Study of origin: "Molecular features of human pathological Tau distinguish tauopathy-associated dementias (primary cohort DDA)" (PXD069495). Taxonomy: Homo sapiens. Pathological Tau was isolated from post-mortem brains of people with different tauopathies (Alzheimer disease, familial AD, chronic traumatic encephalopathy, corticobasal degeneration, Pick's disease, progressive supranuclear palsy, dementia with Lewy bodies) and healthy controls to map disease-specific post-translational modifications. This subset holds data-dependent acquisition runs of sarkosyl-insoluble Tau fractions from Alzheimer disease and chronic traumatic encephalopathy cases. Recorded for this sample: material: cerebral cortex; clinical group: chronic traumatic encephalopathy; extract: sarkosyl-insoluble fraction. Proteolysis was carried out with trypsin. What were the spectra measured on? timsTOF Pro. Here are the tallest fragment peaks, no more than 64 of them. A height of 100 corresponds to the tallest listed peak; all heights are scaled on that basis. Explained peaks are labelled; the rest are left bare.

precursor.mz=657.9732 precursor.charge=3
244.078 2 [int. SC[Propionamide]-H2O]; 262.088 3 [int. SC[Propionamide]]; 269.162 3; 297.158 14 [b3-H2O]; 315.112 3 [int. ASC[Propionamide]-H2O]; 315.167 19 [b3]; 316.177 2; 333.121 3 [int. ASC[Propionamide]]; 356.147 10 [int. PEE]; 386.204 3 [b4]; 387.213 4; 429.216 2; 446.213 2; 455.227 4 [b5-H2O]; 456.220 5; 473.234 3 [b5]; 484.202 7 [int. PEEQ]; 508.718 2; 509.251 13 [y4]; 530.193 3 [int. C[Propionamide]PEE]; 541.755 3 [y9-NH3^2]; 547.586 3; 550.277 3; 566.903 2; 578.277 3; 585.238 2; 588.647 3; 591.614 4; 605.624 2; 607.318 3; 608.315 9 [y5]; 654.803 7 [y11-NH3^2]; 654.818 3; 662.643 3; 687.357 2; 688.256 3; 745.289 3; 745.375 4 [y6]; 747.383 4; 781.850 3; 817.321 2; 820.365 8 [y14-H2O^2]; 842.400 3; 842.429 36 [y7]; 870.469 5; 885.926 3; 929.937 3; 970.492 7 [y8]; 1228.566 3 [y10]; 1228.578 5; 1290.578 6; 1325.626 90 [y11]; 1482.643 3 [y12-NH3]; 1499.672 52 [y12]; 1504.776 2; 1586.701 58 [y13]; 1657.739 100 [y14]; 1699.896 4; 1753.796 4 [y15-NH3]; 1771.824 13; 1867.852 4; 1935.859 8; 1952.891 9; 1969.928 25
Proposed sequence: NSIASC[Propionamide]PEEQPHVGNYR
Reliability: 99%
Formula: C82H126N26O29S | Calculated mass: 1970.8905 Da | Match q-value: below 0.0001 | Protein match: MAP/microtubule affinity-regulating kinase 4 (MARK4, Q96L34) | Location: 44-60 | Observed mass: 1970.898 Da